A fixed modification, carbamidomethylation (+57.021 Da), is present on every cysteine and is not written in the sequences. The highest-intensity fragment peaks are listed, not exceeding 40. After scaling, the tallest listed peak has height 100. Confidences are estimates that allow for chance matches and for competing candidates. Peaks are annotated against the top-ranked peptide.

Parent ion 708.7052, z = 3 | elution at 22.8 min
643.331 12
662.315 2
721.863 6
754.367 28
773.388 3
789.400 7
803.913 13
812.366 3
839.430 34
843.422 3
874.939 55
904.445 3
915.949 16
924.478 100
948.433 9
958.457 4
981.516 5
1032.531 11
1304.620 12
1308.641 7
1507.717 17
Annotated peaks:
789.400	y7
904.445	y8 +D
1032.531	y9 +K
1308.641	y11 +FE
1507.717	y13 +AQ
754.367	y13^2
803.913	y14^2 +V
839.430	y15^2 +A
874.939	y16^2 +A
924.478	y17^2 +V
915.949	y17-NH3^2
Likeliest peptide: YIVAAVAQFEKDKENDVGK, near certain
Modified residues: none; Molecular formula: C95H150N24O31; Explained intensity: 83%; Bonds covered: 9 of 18; Residues whose order the peaks leave open: Y1-I2, A7-Q8, F9-E10, K13-K19

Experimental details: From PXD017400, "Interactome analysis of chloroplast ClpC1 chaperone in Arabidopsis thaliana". The sample comes from Arabidopsis thaliana. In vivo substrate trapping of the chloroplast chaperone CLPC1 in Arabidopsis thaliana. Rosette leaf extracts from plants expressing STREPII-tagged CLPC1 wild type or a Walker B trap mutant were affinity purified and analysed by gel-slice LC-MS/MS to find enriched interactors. The sample: material: rosette leaf, StrepTactin affinity eluate. The digesting enzyme was trypsin. Instrument of acquisition: Q Exactive.